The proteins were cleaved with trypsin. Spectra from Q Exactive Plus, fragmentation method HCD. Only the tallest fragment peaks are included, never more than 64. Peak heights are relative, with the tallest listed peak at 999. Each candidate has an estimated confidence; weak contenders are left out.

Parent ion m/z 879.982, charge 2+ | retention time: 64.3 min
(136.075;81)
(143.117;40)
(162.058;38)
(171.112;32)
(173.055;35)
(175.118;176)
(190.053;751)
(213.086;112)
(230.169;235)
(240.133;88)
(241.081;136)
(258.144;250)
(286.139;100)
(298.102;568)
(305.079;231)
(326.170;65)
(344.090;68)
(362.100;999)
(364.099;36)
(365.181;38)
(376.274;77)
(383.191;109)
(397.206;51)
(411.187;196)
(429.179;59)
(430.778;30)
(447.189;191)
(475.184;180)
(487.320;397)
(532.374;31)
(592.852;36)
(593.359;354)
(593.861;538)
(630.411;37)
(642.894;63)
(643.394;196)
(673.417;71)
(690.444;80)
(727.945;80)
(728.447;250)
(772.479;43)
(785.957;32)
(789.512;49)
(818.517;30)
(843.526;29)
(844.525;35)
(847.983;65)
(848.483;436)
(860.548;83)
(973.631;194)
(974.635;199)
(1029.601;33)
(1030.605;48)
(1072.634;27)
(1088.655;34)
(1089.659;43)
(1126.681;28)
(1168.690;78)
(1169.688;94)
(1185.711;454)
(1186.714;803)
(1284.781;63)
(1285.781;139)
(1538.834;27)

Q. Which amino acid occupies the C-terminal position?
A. R, that is, arginine.

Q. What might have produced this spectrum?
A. [+42.0106]-M[+15.9949]DGIVPDIAVGTK[+229.1629]R
Match probability: 99%

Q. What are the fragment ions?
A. int GI-CO (143.117); a1 (162.058); int GI (171.112); int DG (173.055); y1 (175.118); b1 (190.053); int PD (213.086); cleaved tag (230.169); int VGT-H2O (240.133); b2-CH4SO (241.081); int VGT (258.144); int DGI (286.139); b3-CH4SO (298.102); b2 (305.079); int PDI (326.170); b3-H2O (344.090); b3 (362.100); int PDIA (397.206); b4-CH4SO (411.187); a4 (447.189); b4 (475.184); y7++ (487.320); y2 (532.374); y9++ (593.359); y10++ (642.894); y4-NH3 (673.417); y4 (690.444); y12++ (727.945); y5-NH3 (772.479); y5 (789.512); y6-NH3 (843.526); precursor-CH4SO++ (847.983); y6 (860.548); y7 (973.631); y7 13C (974.635); y8 (1088.655); y8 13C (1089.659); y9-NH3 (1168.690); y9-NH3 13C (1169.688); y9 (1185.711); y10 (1284.781)

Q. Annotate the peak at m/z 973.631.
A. Identity of m/z 973.631: y7 - the last 7 residues (IAVGTKR), charge 1+.

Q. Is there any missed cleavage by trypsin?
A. Yes, 1: after K13.